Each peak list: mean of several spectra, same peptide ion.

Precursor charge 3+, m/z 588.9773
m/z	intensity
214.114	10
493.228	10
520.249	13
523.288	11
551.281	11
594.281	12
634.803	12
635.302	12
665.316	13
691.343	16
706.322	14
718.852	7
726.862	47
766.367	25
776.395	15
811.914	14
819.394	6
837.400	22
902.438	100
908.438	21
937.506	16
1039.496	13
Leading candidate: AAAVALTQHPVVNASC(cam)R, near certain, 99%
Modified residues: carbamidomethylation on C16; Theoretical neutral mass: 1763.9101 Da; Share of listed intensity explained: 64%; Stretches of unproven order: T7-Q8, P10-V11, V12-R17
Peaks accounted for: 214.114 = b3 | 520.249 = y9++ | 634.803 = y11++ | 635.302 = y11++ 13C | 691.343 = y12++ | 706.322 = y6 | 726.862 = y13++ | 776.395 = y14++ | 811.914 = y15++ | 902.438 = y8 | 1039.496 = y9

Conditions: Species: Zea mays. Spectra were acquired by CID fragmentation.